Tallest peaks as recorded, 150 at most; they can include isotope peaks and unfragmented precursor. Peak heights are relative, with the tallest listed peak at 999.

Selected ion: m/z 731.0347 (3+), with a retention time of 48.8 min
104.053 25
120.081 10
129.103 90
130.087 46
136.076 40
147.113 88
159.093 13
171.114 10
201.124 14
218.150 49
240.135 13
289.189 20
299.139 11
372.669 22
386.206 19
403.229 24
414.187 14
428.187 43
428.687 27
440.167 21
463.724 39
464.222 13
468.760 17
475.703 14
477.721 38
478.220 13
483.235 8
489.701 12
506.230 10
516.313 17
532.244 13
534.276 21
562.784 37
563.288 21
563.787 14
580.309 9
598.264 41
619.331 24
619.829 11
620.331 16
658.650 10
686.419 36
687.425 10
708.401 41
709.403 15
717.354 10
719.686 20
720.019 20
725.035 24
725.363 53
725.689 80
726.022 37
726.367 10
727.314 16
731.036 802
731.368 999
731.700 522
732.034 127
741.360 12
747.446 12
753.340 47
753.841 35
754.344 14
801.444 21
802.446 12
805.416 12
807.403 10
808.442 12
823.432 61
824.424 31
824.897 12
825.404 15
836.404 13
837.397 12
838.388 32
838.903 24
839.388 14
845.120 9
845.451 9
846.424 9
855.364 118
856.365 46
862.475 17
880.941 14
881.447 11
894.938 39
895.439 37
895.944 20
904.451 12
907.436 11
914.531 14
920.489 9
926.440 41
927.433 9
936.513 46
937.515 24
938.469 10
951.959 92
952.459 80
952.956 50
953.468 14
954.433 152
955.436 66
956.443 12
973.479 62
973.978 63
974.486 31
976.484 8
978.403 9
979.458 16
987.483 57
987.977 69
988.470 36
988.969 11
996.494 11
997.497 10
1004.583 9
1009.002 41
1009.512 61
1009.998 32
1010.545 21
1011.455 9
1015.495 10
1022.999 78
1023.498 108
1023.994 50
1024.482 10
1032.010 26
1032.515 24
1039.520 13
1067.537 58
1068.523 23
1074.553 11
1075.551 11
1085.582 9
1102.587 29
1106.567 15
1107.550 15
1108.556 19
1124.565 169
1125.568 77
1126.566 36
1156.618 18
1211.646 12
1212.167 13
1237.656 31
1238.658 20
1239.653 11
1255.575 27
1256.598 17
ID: YYRDEQVIGMIDGILNAAK, carrying a sodium ion in place of a proton (+21.982 Da) at an undetermined site [probable]
Peaks accounted for:
ion	m/z
immonium M	104.053
y1-H2O	129.103
y1-NH3	130.087
immonium Y	136.076
y1	147.113
int. IG	171.114
y2-NH3	201.124
y2	218.150
y3	289.189
a2	299.139
y4-NH3	386.206
y4	403.229
b6^2	428.187
b6^2 13C	428.687
y9^2	468.760
b7^2	477.721
b7^2 13C	478.220
b3	483.235
y5	516.313
y10^2	534.276
y11^2	562.784
y11^2 13C	563.288
y11^2 13C2	563.787
b4	598.264
y12^2	619.331
y12^2 13C	619.829
y12^2 13C2	620.331
y7	686.419
y7 13C	687.425
p-H2O^3	725.035
p-NH3^3	725.363
b5	727.314
p^3	731.036
p^3 13C	731.368
p^3 13C2	731.700
p^3 13C3	732.034
b12^2	753.340
b12^2 13C	753.841
b12^2 13C2	754.344
y8-H2O	805.416
y8	823.432
b14^2	838.388
b6	855.364
b6 13C	856.365
b15^2	894.938
b15^2 13C	895.439
b15^2 13C2	895.944
a7	926.440
y9	936.513
y9 13C	937.515
b16^2	951.959
b16^2 13C	952.459
b16^2 13C2	952.956
b7	954.433
b7 13C	955.436
b7 13C2	956.443
b17^2	987.483
b17^2 13C	987.977
b17^2 13C2	988.470
b17^2 13C3	988.969
b18^2	1022.999
b18^2 13C	1023.498
b18^2 13C2	1023.994
a8	1039.520
b8	1067.537
y11-H2O	1106.567
y11-NH3	1107.550
y11-NH3 13C	1108.556
y11	1124.565
y11 13C	1125.568
y11 13C2	1126.566
y12	1237.656
y12 13C	1238.658
y12 13C2	1239.653
b10	1255.575

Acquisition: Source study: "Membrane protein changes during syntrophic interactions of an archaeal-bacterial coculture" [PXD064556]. The study's record names Nitratidesulfovibrio vulgaris str. Hildenborough and Methanococcus maripaludis S2. Experimental condition: treatment: monoculture; material: whole cells; medium: CCMA medium, anaerobic, 37 °C; time: stationary phase. Cleavage enzyme: trypsin. Spectra were recorded on Orbitrap Exploris 480 using HCD fragmentation.